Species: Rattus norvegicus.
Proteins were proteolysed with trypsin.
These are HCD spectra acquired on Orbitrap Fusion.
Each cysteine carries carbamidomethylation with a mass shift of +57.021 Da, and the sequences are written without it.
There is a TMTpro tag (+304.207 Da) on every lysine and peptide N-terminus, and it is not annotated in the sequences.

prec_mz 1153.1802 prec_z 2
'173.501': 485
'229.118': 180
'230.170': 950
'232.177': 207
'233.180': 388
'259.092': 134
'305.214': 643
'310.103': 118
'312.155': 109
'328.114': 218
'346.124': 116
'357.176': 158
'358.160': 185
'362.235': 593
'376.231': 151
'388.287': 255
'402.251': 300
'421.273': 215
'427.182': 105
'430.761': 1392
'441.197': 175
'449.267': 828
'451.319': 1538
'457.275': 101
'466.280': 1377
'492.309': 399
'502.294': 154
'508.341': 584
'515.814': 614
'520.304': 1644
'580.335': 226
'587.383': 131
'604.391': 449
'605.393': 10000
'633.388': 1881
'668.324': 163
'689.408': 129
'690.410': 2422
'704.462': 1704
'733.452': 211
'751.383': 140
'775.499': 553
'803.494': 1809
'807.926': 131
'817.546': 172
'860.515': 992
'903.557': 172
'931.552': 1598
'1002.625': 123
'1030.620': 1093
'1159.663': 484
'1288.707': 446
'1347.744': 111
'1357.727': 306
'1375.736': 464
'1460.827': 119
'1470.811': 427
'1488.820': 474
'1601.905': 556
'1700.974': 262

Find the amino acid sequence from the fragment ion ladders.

Converting the precursor at m/z 1153.1802 (2+) to neutral mass gives 2304.346 Da.

y-ion series, C-terminus onward, starting at 19.018 (water plus a proton):
y1 451.319: +432.301 = K(+304.21)
y2 508.341: +57.022 = G
y3 605.393: +97.052 = P
y4 704.462: +99.069 = V
y5 817.546: +113.084 = L/I
Last y -> MH+ (whole peptide): 1487.81 = a gap that this step does not resolve

The b series is read from the N-terminus and starts from a proton (1.007):
b1 362.235: +361.228 = G with the terminal +304.21
b2 449.267: +87.032 = S
b3 520.304: +71.037 = A
b4 633.388: +113.084 = L/I
b5 690.410: +57.022 = G
b6 803.494: +113.084 = L/I
b7 860.515: +57.021 = G
b8 931.552: +71.037 = A
b9 1030.620: +99.068 = V
b10 1159.663: +129.043 = E
b11 1288.707: +129.044 = E
b12 1375.736: +87.029 = S
b13 1488.820: +113.084 = L/I
b14 1601.905: +113.085 = L/I
b15 1700.974: +99.069 = V
How far from the last b ion to MH+ minus water? 586.37 = a gap that this step does not resolve

Spectrum assigned to GSALGIGAVEESLIVPGK (calc. 2304.355 Da). Caveat: nothing in these steps tells L from I.

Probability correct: 99%
Peak annotations:
229.12 VE internal
259.09 EE internal
305.21 intact tag
328.11 EES-H2O internal
346.12 EES internal
357.18 GAVE internal
358.16 VEE internal
362.24 b(1)+
421.27 a(2)+
449.27 b(2)+
451.32 y(1)+
492.31 a(3)+
502.29 b(3)-H2O+
508.34 y(2)+
520.30 b(3)+
587.38 y(3)-H2O+
605.39 y(3)+
633.39 b(4)+
690.41 b(5)+
704.46 y(4)+
775.50 a(6)+
803.49 b(6)+
817.55 y(5)+
860.52 b(7)+
903.56 a(8)+
931.55 b(8)+
1002.63 a(9)+
1030.62 b(9)+
1159.66 b(10)+
1288.71 b(11)+
1347.74 a(12)+
1357.73 b(12)-H2O+
1375.74 b(12)+
1460.83 a(13)+
1470.81 b(13)-H2O+
1488.82 b(13)+
1601.91 b(14)+
1700.97 b(15)+